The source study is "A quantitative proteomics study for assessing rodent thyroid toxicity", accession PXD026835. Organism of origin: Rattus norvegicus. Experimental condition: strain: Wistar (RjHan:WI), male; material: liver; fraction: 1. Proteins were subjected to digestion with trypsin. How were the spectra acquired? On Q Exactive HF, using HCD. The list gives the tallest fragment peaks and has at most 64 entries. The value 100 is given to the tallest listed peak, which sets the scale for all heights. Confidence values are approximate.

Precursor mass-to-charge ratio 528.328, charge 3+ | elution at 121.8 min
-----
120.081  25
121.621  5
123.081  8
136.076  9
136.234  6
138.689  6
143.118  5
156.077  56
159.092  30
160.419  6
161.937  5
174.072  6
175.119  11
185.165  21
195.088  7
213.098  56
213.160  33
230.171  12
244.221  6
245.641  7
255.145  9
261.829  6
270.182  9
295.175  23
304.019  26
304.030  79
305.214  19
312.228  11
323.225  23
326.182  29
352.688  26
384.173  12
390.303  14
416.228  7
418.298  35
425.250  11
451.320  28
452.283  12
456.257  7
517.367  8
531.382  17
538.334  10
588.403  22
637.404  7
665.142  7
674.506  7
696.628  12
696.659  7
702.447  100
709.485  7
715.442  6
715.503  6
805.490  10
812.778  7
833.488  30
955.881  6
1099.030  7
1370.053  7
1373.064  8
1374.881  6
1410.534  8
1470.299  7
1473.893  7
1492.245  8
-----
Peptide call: (+304.21)-LLGNMIVIVLGH
Confidence in the match: 99%
PTMs: a TMTpro tag on the N-terminus
Monoisotopic mass: 1581.9601 Da
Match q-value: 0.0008
Cleavage: one end was not made by the enzyme
Order taken from the database: none
Peak labels: 156.077 = y1; 213.098 = y2; 326.182 = y3; 425.250 = y4; 538.334 = y5; 637.404 = y6; 418.298 = b1; 531.382 = b2; 588.403 = b3; 702.447 = b4; 833.488 = b5; 195.088 = y2-H2O; 390.303 = a1; 805.490 = a5; 270.182 = internal VLG; 312.228 = internal VIV; 305.214 = whole tag